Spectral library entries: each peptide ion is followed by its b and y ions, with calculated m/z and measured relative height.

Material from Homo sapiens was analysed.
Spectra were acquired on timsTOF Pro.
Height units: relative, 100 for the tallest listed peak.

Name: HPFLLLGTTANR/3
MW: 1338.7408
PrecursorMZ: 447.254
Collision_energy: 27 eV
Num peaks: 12
360.1990 52 y3+
361.2234 90 b6++
382.1874 61 b3+
461.2467 69 y4+
495.2714 72 b4+
562.2944 68 y5+
608.3555 100 b5+
619.3158 67 y6+
721.4396 62 b6+
732.3999 38 y7+
778.4610 16 b7+
845.4839 37 y8+

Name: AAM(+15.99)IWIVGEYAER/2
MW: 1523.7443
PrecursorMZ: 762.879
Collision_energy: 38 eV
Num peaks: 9
403.2010 12 b4+
589.2803 69 b5+
667.3046 76 y5+
702.3643 79 b6+
724.3260 78 y6+
801.4327 73 b7+
823.3945 100 y7+
936.4785 83 y8+
1122.5579 88 y9+

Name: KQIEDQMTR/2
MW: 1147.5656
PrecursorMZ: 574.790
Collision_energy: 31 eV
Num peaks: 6
535.2657 37 y4+
650.2927 76 y5+
779.3352 100 y6+
892.4193 69 y7+
974.4612 40 b8+
1020.4778 47 y8+

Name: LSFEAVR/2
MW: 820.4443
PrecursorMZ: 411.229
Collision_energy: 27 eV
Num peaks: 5
345.2245 35 y3+
348.1918 100 b3+
474.2671 47 y4+
621.3355 43 y5+
708.3675 98 y6+

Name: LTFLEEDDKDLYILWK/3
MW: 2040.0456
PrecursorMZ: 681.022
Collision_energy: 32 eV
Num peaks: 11
559.3602 67 y4+
597.3319 8 y9++
604.3341 38 b5+
719.3666 78 y11++
722.4236 38 y5+
733.3767 69 b6+
783.8879 84 y12++
835.5076 100 y6+
840.4300 11 y13++
950.5346 47 y7+
964.4880 59 y15++

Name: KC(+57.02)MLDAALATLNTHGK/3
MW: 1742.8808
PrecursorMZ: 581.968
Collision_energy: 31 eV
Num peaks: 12
335.1876 100 y6++
385.7114 60 y7++
442.2408 38 y4+
538.2674 69 b10++
669.3679 22 y6+
719.3215 46 b6+
770.4155 39 y7+
790.3586 32 b7+
841.4526 46 y8+
903.4427 43 b8+
954.5367 39 y9+
1302.6544 31 b12+

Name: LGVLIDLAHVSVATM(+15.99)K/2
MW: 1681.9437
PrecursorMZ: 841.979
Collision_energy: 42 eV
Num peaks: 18
270.1812 65 b3+
383.2653 100 b4+
395.1959 60 y3+
466.2330 57 y4+
496.3493 31 b5+
565.3014 72 y5+
611.3763 53 b6+
652.3334 51 y6+
751.4019 47 y7+
795.4975 27 b8+
888.4608 63 y8+
932.5564 77 b9+
959.4979 49 y9+
1031.6248 55 b10+
1072.5819 19 y10+
1187.6089 25 y11+
1389.8101 71 b14+
1413.7770 49 y13+

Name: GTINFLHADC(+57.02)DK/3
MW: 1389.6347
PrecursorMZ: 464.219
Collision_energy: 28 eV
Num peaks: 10
262.1397 70 y2+
373.1503 52 y6++
422.1704 41 y3+
537.1973 81 y4+
560.2480 53 y9++
608.2344 54 y5+
616.7900 64 y10++
745.2933 100 y6+
858.3774 81 y7+
1005.4459 46 y8+

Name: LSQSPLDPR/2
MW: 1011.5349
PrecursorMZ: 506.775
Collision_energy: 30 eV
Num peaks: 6
329.1819 43 b3+
387.1987 48 y3+
513.2667 40 b5+
597.3355 44 y5+
812.4261 100 y7+
899.4581 27 y8+

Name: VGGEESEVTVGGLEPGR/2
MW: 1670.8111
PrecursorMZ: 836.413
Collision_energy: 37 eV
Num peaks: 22
329.1932 100 y3+
343.1612 64 b4+
458.2358 46 y4+
472.2038 41 b5+
571.3198 49 y5+
628.3413 42 y6+
685.3628 76 y7+
688.2784 22 b7+
784.4312 46 y8+
787.3469 80 b8+
885.4789 59 y9+
888.3945 62 b9+
984.5473 30 y10+
987.4630 54 b10+
1044.4844 31 b11+
1101.5059 12 b12+
1113.5898 10 y11+
1200.6219 20 y12+
1214.5900 24 b13+
1329.6644 38 y13+
1343.6326 53 b14+
1572.7500 10 y16+

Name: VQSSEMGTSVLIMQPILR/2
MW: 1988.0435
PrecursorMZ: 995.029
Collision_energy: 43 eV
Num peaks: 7
498.3398 54 y4+
531.2409 100 b5+
626.3984 61 y5+
662.2814 42 b6+
757.4389 49 y6+
870.5229 52 y7+
1232.6191 40 b12+

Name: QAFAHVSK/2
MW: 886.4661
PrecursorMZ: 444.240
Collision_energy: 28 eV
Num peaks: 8
333.2133 63 y3+
470.2722 67 y4+
541.3093 76 y5+
555.2674 46 b5+
654.3358 59 b6+
688.3777 49 y6+
741.3679 100 b7+
759.4148 24 y7+